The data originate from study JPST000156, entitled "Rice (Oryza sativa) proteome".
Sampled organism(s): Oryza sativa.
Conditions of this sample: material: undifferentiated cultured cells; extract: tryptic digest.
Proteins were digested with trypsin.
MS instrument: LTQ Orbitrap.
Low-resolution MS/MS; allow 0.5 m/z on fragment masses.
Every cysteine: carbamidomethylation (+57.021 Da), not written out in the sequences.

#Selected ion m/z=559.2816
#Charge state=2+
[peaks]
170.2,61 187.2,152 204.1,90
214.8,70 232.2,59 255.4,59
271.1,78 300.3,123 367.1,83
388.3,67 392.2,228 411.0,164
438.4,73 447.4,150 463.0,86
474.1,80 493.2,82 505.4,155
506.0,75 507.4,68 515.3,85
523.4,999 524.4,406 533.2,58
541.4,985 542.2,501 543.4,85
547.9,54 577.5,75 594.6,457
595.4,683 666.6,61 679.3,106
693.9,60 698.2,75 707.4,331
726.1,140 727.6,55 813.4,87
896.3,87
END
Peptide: [Gln->pyro-Glu]-QLGELAMSTGK [0.99]
Modified residues: cyclisation to pyroglutamate on the N-terminus
Chemical formula: C47H80N12O17S
Precursor error: +0.1 ppm
Share of listed intensity explained: 48%
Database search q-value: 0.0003
Observed mass: 1116.549 Da
Marked peaks: 204.1 = y2; 392.2 = y4; 523.4 = y5; 594.6 = y6; 707.4 = y7; 447.4 = y9++; 411.0 = b4; 595.4 = b6; 813.4 = b8; 187.2 = y2-NH3; 438.4 = y9-H2O++; 507.4 = b5-NH3; 896.3 = b9-H2O